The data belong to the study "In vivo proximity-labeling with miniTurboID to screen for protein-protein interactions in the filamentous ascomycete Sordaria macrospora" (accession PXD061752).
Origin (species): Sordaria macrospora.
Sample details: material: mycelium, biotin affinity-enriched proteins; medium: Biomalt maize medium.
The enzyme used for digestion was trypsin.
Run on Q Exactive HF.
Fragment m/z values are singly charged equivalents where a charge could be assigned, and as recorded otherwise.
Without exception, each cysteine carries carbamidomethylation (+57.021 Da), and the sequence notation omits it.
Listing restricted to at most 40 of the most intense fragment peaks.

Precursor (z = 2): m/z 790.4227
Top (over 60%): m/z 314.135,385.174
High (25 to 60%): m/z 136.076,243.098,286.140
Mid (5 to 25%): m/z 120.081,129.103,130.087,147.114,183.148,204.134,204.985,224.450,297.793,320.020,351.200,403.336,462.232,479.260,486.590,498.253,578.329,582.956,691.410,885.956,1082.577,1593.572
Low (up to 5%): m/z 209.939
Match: [Formyl]-VDAALDYLLVQFGK, probability 0.90
Modified residues: formylation on the N-terminus; Molecular formula: C74H114N16O22; Cleavages seen: 10 of 13; Measured neutral mass: 1578.831 Da
Assignments:
mz,ion
120.081,imm F
129.103,y1-18
130.087,y1-17
136.076,imm Y
147.114,y1
204.134,y2
243.098,b2
286.140,a3
314.135,b3
351.200,y3
385.174,b4
462.232,y4-17
479.260,y4
498.253,b5
578.329,y5
691.410,y6
1082.577,y9